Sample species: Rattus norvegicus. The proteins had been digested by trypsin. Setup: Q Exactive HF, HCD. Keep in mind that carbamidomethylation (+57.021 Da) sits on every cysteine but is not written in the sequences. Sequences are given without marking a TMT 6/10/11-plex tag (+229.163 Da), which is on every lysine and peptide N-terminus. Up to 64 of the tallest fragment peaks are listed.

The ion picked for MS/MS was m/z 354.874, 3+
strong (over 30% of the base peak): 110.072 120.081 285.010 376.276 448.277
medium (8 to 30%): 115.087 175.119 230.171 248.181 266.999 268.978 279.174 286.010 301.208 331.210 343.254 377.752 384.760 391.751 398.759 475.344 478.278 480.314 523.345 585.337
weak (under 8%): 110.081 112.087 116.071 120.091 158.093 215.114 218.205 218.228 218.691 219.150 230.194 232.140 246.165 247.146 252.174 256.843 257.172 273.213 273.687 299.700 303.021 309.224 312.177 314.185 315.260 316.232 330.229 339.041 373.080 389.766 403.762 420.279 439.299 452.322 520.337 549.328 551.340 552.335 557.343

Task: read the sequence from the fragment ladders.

The 3+ precursor at m/z 354.874 corresponds to a neutral mass of 1061.600 Da.

y ladder from the C-terminus, baseline water + proton = 19.018:
y1 175.119: +156.101 = R
y2 232.140: +57.021 = G
y3 331.210: +99.070 = V
y4 478.278: +147.068 = F
Remaining mass between the last y ion and MH+: 584.33 = a gap that this step does not resolve

Stepping through the b ions from the N-terminus, beginning from a proton (1.007):
b1 301.208: +300.201 = A with the terminal +229.16
b2 448.277: +147.069 = F
b3 585.337: +137.060 = H

Match: AFHFVGR, calculated mass 1061.597 Da.

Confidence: 99%
Fragment annotation: immonium H at 110.07 | immonium R-NH3 at 112.09 | immonium F at 120.08 | y1-NH3+ at 158.09 | y1+ at 175.12 | y2-NH3+ at 215.11 | whole tag at 230.17 | y2+ at 232.14 | a1+ at 273.21 | b1+ at 301.21 | y3-NH3+ at 314.19 | y3+ at 331.21 | a2+ at 420.28 | b2+ at 448.28 | y4+ at 478.28 | a3+ at 557.34 | b3+ at 585.34